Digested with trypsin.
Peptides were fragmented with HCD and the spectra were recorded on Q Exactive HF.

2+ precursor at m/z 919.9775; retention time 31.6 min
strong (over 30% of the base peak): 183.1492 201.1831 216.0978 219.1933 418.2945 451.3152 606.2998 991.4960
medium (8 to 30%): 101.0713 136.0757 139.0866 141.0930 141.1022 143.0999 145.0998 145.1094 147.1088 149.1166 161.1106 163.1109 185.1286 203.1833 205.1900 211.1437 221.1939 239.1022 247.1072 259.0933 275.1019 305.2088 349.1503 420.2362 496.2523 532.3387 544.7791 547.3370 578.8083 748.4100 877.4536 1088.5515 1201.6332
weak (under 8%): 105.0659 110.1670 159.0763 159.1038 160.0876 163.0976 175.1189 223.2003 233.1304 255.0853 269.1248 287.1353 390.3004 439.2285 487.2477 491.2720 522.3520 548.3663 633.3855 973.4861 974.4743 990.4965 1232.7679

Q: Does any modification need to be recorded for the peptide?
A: Affirmative: an iTRAQ 8-plex tag on the N-terminus.

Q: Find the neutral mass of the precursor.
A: By the relation M = (m/z − 1.00728) × 2, M is 1837.940 Da.

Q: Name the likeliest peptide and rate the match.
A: (+304.21)-LNTDENPIIASQYG
Match probability: 99%

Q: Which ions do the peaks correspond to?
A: 991.50 b6, 418.29 b1, 748.41 b4, 101.07 imm Q, 877.45 b5, 136.08 imm Y, 1201.63 b8, 532.34 b2, 239.10 y2, 349.15 y3-18, 1088.55 b7, 287.14 ASQ internal, 269.12 ASQ-18 internal, 390.30 a1, 633.39 b3, 974.47 b6-17, 973.49 b6-18